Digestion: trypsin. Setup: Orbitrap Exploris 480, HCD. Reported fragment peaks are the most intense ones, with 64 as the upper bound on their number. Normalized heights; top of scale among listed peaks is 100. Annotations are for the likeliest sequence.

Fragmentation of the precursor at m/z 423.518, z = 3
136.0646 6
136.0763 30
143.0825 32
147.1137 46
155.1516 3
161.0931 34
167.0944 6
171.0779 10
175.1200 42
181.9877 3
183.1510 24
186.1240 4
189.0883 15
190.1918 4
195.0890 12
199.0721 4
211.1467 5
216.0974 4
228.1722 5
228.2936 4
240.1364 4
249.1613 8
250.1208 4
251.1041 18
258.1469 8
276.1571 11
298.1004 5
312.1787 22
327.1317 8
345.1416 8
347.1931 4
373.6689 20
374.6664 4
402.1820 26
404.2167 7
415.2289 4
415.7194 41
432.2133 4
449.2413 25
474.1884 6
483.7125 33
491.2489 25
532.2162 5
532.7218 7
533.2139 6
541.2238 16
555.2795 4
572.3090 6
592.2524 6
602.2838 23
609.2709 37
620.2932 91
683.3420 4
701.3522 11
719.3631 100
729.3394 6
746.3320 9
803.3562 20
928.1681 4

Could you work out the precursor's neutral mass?
1267.532 Da [(m/z − 1.00728) × 3].

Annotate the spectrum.
y1 175.1200
y2 312.1787
y3 449.2413
y4 609.2709
y5 746.3320
y5 2+ 373.6689
y6 803.3562
y6 2+ 402.1820
y7 2+ 483.7125
b2 189.0883
y3-NH3 432.2133
y8-NH3 2+ 532.2162
b2-H2O 171.0779
a2 161.0931
immonium Y 136.0763

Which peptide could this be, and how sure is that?
1. STNYGHC(+57.02)HHR (99%)

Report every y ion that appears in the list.
y1, y2, y3, y4, y5, y6 and y7.

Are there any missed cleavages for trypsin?
Missed sites: 0.

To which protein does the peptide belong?
Vitellogenin (VG, Q27309), residues 216 to 225 (not unique: other genes encoding it, 1).